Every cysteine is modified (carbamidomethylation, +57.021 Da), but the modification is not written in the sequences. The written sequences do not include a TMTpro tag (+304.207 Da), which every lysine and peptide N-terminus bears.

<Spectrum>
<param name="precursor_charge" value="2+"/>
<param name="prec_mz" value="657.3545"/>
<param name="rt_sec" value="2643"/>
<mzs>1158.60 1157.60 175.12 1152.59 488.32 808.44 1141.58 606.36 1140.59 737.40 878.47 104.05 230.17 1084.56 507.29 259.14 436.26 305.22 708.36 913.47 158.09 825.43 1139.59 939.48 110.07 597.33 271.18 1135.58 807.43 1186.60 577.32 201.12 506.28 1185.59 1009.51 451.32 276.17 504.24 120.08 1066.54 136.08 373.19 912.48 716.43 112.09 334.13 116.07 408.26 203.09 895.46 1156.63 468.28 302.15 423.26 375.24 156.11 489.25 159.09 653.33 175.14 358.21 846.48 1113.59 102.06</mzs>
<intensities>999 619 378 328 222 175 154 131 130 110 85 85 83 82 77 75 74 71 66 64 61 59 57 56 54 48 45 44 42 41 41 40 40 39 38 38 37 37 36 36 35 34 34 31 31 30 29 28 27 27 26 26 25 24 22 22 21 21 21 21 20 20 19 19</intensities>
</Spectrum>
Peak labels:
- 175.12: y1 +R
- 276.17: y2 +T
- 375.24: y3 +V
- 506.28: y4 +M
- 577.32: y5 +A
- 708.36: y6 +M
- 807.43: y7 +V
- 878.47: y8 +A
- 436.26: b1 +M
- 507.29: b2 +A
- 606.36: b3 +V
- 737.40: b4 +M
- 808.44: b5 +A
- 939.48: b6 +M
- 1139.59: b8 +VT
- 158.09: y1-17
- 259.14: y2-17
- 358.21: y3-17
- 489.25: y4-17
- 408.26: a1
- 302.15: internal AVM
- 334.13: internal MAM
- 373.19: internal AVMA
- 104.05: immonium M
- 112.09: immonium R-17
- 305.22: whole tag
Leading candidate: MAVMAMVTR, 0.90
Mods: only the fixed ones; Elemental formula: C49[13C]7H101N13[15N]2O14S3; Monoisotopic mass: 1312.6990 Da; Error: -3.5 ppm; Share of listed intensity explained: 34%; Backbone bonds with an ion: 8 of 8; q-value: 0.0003; From protein: 5'-deoxynucleotidase HDDC2 (Hddc2, Q3SXD3); Position in protein: 48-56; Residues the ladder does not order: none

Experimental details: The sample is from Mus musculus. The proteins underwent trypsin digestion. Instrument used: Orbitrap Fusion Lumos.